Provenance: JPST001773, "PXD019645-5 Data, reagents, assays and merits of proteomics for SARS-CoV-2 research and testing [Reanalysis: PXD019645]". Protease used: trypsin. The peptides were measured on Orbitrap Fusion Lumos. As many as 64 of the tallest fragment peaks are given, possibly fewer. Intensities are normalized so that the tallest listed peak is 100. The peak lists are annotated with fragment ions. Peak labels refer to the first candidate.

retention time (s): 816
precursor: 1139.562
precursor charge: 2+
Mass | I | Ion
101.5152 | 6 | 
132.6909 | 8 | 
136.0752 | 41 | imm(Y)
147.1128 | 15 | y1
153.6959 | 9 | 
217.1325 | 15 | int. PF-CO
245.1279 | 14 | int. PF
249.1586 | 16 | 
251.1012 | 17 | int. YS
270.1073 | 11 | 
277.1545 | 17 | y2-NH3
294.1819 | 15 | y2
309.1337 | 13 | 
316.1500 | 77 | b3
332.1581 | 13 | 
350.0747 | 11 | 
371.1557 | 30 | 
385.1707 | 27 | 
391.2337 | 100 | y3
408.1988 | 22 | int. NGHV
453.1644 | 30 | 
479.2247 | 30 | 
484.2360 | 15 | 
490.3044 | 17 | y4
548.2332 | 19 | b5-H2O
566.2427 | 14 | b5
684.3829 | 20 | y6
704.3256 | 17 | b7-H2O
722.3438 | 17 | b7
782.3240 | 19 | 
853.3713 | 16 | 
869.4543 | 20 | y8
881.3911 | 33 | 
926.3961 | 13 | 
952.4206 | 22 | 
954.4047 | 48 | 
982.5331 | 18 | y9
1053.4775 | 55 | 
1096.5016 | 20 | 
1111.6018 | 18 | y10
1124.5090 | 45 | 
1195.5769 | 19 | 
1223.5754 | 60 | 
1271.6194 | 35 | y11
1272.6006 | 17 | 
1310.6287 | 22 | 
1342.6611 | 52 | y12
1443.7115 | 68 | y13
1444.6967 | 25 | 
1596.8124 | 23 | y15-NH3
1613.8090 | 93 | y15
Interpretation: SDIYSVGITAC(cam)ELANGHVPFK
Conf.: high
Modified residues: carbamidomethylation on C11 | Share of listed intensity explained: 55% | Bonds covered: 15 of 20 | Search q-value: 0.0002